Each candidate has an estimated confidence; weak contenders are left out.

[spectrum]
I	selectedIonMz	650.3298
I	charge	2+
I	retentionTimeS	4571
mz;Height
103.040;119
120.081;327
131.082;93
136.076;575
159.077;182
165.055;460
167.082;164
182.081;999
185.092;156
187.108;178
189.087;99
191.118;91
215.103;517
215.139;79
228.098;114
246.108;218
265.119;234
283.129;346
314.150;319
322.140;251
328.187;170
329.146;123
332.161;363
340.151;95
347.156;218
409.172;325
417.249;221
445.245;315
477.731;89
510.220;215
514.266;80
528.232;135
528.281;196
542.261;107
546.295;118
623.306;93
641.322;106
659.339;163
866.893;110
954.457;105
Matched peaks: immonium F = 120.08, GT-CO internal = 131.08, immonium Y = 136.08, GT internal = 159.08, PS-H2O internal = 167.08, y1 = 182.08, PS internal = 185.09, a2 = 187.11, TS internal = 189.09, b2 = 215.10, LT internal = 215.14, TSG-H2O internal = 228.10, TSG internal = 246.11, y2-H2O = 265.12, y2 = 283.13, PSF-H2O internal = 314.15, y3-H2O = 322.14, b3 = 328.19, PSF internal = 332.16, y3 = 340.15, TSGT internal = 347.16, y4-H2O = 409.17, LPSF internal = 445.25, y5-H2O = 510.22, y5 = 528.23, PSFLT internal = 546.30, y6-H2O = 623.31, y6 = 641.32, b6 = 659.34, y9-H2O = 954.46
Hits:
- VDLPSFLTSGTY | confident, 99%
Calculated monoisotopic mass: 1298.6394 Da
Explained intensity: 82%
Bonds covered: 7 of 11
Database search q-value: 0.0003
Observed mass: 1298.645 Da
Order not fixed by the main ion series: V1-D2, P4-F6, T8-S9

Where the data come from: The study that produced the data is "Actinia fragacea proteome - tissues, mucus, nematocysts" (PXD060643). The origin of the sample is Actinia fragacea. The digesting enzyme was trypsin. How were the spectra acquired? On Q Exactive HF, using HCD.